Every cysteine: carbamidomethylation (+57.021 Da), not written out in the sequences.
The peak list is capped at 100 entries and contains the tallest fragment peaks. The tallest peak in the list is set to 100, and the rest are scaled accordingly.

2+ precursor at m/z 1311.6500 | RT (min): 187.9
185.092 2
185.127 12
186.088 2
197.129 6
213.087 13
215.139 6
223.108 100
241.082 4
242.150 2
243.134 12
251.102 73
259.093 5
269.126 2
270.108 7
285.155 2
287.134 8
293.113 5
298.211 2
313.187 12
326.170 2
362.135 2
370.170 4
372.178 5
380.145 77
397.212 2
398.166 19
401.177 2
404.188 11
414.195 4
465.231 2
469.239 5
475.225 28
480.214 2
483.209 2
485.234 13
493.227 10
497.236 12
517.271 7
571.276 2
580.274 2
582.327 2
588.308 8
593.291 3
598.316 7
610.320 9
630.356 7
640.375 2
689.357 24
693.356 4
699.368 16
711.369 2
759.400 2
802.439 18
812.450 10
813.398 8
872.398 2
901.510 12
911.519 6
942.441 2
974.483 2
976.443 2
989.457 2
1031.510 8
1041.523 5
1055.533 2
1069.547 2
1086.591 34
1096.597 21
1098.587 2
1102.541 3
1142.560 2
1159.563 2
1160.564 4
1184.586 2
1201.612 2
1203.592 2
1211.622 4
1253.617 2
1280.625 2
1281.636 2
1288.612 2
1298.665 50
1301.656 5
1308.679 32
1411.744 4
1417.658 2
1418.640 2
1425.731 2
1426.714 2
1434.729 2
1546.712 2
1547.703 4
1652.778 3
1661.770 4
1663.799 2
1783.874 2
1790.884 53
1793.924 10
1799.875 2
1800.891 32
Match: (ac)-ASSSSLEKSYELPDGQVITIGNER (high)
PTMs: acetylation on the N-terminus | Formula: C111H180N30O43 | Theoretical neutral mass: 2621.2821 Da | Precursor mass error: +1.3 ppm | Explained intensity: 41% | Measured neutral mass: 2621.285 Da | Residues whose order the peaks leave open: A1-K8, S9-E11, G15-Q16, G21-R24
Annotated peaks:
ion	m/z
b3-H2O	270.108
GQV internal	285.155
y2-NH3	287.134
LPD internal	326.170
SYE-H2O internal	362.135
SYE internal	380.145
PDGQ internal	398.166
y3-NH3	401.177
IGNE internal	414.195
y4	475.225
SYEL internal	493.227
PDGQV internal	497.236
y5-NH3	571.276
y5	588.308
PDGQVI internal	610.320
y6	689.357
y7	802.439
y8	901.510
y10	1086.591
y11-NH3	1184.586
y11	1201.612
y12-NH3	1281.636
y12	1298.665
y13	1411.744
y16	1790.884

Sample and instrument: Organism: Homo sapiens. Recorded for this sample: material: eutopic endometrial stromal cells; clinical group: control (no endometriosis); method: SILAC spike-in standard, Q Exactive LC-MS/MS. Method used for fragmentation: HCD.